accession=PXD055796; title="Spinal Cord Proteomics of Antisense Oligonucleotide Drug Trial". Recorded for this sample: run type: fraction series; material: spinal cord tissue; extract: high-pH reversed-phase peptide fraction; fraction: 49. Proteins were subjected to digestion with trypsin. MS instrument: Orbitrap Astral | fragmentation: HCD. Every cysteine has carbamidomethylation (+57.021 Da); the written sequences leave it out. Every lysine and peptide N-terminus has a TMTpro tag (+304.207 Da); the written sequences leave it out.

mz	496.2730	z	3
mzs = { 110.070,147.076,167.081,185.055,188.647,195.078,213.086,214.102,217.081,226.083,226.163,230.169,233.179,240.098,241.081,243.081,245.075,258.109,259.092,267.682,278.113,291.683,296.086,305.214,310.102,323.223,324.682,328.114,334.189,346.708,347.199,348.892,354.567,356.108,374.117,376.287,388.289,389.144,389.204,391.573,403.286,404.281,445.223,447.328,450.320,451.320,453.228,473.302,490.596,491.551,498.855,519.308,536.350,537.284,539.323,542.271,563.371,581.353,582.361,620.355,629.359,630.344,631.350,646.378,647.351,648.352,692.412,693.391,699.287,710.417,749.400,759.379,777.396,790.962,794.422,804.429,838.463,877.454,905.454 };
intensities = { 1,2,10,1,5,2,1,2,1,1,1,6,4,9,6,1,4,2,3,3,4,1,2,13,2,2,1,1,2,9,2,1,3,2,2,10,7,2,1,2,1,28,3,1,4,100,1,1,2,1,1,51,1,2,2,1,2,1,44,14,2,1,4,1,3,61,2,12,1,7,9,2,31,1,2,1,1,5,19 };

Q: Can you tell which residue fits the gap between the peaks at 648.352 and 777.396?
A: For a gap of 129.044, the match is glutamate (E), with residue mass 129.043.

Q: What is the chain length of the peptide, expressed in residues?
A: 7 residues long.

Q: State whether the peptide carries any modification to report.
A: None.

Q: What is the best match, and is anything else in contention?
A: VDEEQMK
Assignment confidence: 99%

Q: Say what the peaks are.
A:
451.320: y1+
226.163: y1++
582.361: y2+
291.683: y2++
710.417: y3+
542.271: y6++
404.281: b1+
519.308: b2+
648.352: b3+
777.396: b4+
905.454: b5+
692.412: y3-H2O+
693.391: y3-NH3+
347.199: y3-NH3++
630.344: b3-H2O+
759.379: b4-H2O+
376.287: a1+
620.355: a3+
749.400: a4+
877.454: a5+
490.596: prec-NH3+++
217.081: DE-CO internal
240.098: EQ-H2O internal
241.081: EE-H2O internal
245.075: DE internal
258.109: EQ internal
259.092: EE internal
356.108: DEE-H2O internal
374.117: DEE internal
305.214: tag ion

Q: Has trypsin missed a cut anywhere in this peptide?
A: No.

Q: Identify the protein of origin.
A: X-ray repair cross-complementing protein 5 (XRCC5, P13010), residues 326 to 332.

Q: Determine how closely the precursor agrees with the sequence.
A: The computed m/z is 496.2738; the error is therefore -1.5 ppm.